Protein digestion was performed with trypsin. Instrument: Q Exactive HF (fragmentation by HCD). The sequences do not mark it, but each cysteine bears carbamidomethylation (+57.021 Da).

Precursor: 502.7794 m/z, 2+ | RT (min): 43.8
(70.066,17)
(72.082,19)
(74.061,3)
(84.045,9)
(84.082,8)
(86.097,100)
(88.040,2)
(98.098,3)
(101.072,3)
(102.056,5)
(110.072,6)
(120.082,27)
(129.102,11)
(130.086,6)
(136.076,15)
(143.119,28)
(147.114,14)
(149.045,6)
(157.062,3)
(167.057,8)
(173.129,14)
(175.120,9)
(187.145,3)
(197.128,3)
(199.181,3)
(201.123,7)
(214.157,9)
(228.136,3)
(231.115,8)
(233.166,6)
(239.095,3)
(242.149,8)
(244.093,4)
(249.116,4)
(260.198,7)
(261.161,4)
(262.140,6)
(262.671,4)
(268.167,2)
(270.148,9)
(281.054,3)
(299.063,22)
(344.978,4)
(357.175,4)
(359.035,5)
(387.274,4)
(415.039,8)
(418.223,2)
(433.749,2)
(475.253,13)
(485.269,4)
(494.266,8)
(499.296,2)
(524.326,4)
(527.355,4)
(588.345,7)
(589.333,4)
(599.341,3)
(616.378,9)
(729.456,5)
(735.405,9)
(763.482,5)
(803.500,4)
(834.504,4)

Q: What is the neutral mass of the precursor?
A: 1003.544 Da, which is the difference m/z − 1.00728 multiplied by 2.

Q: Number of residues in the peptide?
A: The peptide is 9 residues long.

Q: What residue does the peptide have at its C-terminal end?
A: The residue is lysine (K).

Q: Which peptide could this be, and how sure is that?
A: [+27.9949]-QIFLGGVDK
Match confidence: 0.90

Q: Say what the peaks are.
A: 72.082 imm V, 84.045 imm Q-17, 84.082 imm K-17, 86.097 imm L/I, 88.040 imm D, 101.072 imm Q, 120.082 imm F, 129.102 y1-18, 130.086 y1-17, 147.114 y1, 157.062 b1, 228.136 int LGG, 233.166 int IF-28, 242.149 a2, 261.161 int IF, 262.140 y2, 270.148 b2, 418.223 y4, 475.253 y5, 494.266 parent-17(2+), 588.345 y6, 735.405 y7

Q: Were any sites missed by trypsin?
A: It has none.